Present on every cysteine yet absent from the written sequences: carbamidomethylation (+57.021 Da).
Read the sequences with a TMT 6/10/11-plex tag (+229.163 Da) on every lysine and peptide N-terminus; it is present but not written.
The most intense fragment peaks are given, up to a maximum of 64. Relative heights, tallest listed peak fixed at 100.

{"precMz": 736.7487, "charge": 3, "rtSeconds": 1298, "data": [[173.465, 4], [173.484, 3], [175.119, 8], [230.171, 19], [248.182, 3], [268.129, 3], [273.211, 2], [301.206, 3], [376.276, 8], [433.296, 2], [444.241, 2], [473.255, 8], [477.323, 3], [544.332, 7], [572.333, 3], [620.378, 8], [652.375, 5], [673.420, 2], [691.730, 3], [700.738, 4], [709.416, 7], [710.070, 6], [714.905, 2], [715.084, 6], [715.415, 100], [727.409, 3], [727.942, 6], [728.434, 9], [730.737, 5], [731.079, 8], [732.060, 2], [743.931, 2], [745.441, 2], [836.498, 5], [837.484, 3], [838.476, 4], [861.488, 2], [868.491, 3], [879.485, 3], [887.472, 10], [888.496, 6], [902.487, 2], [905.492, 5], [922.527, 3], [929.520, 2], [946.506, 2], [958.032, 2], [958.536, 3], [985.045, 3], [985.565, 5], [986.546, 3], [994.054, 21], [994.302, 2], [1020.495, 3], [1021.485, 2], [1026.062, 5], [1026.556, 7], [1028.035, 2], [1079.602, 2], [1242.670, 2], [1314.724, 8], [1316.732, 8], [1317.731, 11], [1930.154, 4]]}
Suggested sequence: AGDVM(ox)NIKW(ox)TNTVLR (confidence 0.35)
Measured neutral mass: 2207.224 Da
Marked peaks: 175.119 y1+, 905.492 y7+, 745.441 y10++, 868.491 y12++, 301.206 b1+, 473.255 b3+, 572.333 b4+, 652.375 b8++, 887.472 y7-H2O+, 444.241 y7-H2O++, 902.487 b12-H2O++, 273.211 a1+, 544.332 a4+, 715.415 prec-CH4SO+++, 730.737 prec-H2O+++, 731.079 prec-NH3+++, 230.171 whole tag

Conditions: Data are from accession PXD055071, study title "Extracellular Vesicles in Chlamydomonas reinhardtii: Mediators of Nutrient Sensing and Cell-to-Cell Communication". Sampled organism(s): Chlamydomonas reinhardtii. Recorded for this sample: material: extracellular vesicles from culture medium. Digestion of the proteins employed trypsin. The spectra come from Orbitrap Fusion, and fragmentation was by HCD.